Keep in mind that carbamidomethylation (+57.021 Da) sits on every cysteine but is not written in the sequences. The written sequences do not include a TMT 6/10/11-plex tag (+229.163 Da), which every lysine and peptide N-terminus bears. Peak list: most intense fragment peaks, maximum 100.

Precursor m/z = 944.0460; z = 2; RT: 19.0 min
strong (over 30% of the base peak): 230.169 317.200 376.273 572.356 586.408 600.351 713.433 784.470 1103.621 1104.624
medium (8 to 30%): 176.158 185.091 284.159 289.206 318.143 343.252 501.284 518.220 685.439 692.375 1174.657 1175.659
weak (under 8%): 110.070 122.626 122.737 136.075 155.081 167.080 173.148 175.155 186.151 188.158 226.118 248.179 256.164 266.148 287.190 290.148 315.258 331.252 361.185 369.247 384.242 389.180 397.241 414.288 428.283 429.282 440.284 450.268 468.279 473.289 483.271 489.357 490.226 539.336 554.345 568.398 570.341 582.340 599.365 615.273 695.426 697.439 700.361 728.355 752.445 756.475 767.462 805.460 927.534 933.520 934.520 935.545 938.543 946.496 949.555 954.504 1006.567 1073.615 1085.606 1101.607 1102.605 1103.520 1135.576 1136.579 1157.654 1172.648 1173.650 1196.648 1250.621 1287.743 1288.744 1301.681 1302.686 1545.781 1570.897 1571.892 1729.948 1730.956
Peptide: SPSVLAPGYAEPLK
Probability correct: 99%
Also possible: -
Modifications: only the fixed ones | Elemental formula: C82[13C]8H145N17[15N]2O24 | Cleavages seen: 12 of 13 | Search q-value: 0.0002
Labelled peaks:
230.169 cleaved tag
586.408 y3
713.433 b5
600.351 b4
317.200 b1
376.273 y1
1104.624 y8 isotope
784.470 b6
1103.621 y8
572.356 a4
501.284 b3
289.206 a1
1175.659 y9 isotope
284.159 int PSV
685.439 a5
518.220 int PGYAE
318.143 int PGY
185.091 int PS
1174.657 y9
389.180 int APGY
697.439 y4-H2O
756.475 a6
473.289 a3
582.340 b4-H2O
136.075 Y immonium
489.357 y2
397.241 int PSVL
266.148 int PSV-H2O
155.081 int PG
1006.567 y7
949.555 y6
1102.605 b9 isotope
1301.681 b11
468.279 int PSVLA
1085.606 y8-H2O
167.080 int PS-H2O
1101.607 b9
938.543 b8
1073.615 a9
1287.743 y10
1173.650 b10 isotope
483.271 b3-H2O
568.398 y3-H2O
1172.648 b10
615.273 int PGYAEP
1570.897 y13
226.118 int APG
695.426 b5-H2O

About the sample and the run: Digested with trypsin. Fragmentation was done with HCD.